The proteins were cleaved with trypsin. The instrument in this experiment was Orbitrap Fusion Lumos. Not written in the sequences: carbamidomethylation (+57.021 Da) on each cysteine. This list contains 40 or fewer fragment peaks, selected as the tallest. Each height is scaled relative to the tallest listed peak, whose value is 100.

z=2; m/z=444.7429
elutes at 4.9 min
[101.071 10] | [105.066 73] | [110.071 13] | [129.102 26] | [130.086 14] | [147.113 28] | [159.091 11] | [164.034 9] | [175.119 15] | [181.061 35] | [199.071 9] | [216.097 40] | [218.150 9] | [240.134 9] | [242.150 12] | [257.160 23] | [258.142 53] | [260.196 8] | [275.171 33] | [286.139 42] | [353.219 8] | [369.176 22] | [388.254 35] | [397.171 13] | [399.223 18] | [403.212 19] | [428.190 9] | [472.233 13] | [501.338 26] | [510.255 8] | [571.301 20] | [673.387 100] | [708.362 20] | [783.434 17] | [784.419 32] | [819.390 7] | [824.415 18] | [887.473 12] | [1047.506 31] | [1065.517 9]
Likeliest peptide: SQGDILQK
Probability correct: 99%
Chemical formula: C37H65N11O14
Precursor error: +0.0 ppm
Explained intensity: 57%
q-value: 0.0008
Measured neutral mass: 887.471 Da
Annotated peaks:
[101.071 10] Imm-Q | [105.066 73] unassigned | [110.071 13] unassigned | [129.102 26] y(1)-H2O | [130.086 14] y(1)-NH3 | [147.113 28] y(1) | [159.091 11] unassigned | [164.034 9] unassigned | [175.119 15] unassigned | [181.061 35] unassigned | [199.071 9] b(2)-NH3 | [216.097 40] b(2) | [218.150 9] unassigned | [240.134 9] unassigned | [242.150 12] LQ internal | [257.160 23] y(2)-H2O | [258.142 53] y(2)-NH3 | [260.196 8] unassigned | [275.171 33] y(2) | [286.139 42] GDI internal | [353.219 8] unassigned | [369.176 22] unassigned | [388.254 35] y(3) | [397.171 13] unassigned | [399.223 18] GDIL internal | [403.212 19] unassigned | [428.190 9] unassigned | [472.233 13] unassigned | [501.338 26] y(4) | [510.255 8] unassigned | [571.301 20] unassigned | [673.387 100] y(6) | [708.362 20] unassigned | [783.434 17] y(7)-H2O | [784.419 32] y(7)-NH3 | [819.390 7] unassigned | [824.415 18] unassigned | [887.473 12] unassigned | [1047.506 31] unassigned | [1065.517 9] unassigned